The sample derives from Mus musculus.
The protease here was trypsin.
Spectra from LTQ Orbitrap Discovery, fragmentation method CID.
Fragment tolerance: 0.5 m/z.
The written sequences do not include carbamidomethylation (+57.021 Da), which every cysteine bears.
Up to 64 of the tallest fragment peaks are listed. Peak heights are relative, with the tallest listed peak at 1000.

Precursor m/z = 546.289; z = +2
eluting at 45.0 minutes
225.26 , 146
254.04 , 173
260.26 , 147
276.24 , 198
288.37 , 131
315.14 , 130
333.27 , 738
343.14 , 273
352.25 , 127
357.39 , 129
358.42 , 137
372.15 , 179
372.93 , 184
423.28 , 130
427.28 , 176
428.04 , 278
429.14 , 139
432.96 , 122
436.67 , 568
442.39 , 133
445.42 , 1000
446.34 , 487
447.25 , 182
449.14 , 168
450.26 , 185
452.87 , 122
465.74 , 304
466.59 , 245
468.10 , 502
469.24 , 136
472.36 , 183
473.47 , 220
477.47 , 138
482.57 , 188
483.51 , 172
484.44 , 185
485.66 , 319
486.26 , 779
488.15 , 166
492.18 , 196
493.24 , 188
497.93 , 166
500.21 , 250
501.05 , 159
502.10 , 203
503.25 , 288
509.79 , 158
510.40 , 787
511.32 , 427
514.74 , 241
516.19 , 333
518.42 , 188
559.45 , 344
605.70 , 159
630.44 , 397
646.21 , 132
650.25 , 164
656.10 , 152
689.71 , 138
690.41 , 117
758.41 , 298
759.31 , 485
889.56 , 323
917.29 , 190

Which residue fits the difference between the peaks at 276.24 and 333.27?
The spacing comes out at 57.03. That corresponds to glycine (G), residue mass 57.02.

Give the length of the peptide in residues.
Length: 10 residues.

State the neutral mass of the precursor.
1090.563 Da, calculated as (m/z − 1.00728) × 2.

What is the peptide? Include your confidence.
1. AMMQALLGTR [99%]

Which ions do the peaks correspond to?
y2 +TR 276.24, y3 +G 333.27, y4 +L 446.34, y5 +L 559.45, y6 +A 630.44, y7 +Q 758.41, y8 +M 889.56, y8^2 445.42, b7 759.31, y4 M+1 447.25

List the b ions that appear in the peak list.
b7.

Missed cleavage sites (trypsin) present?
No missed cleavages.

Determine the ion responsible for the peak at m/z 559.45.
The peak at m/z 559.45 comes from y5, that is, the last 5 residues (LLGTR), charge 1+.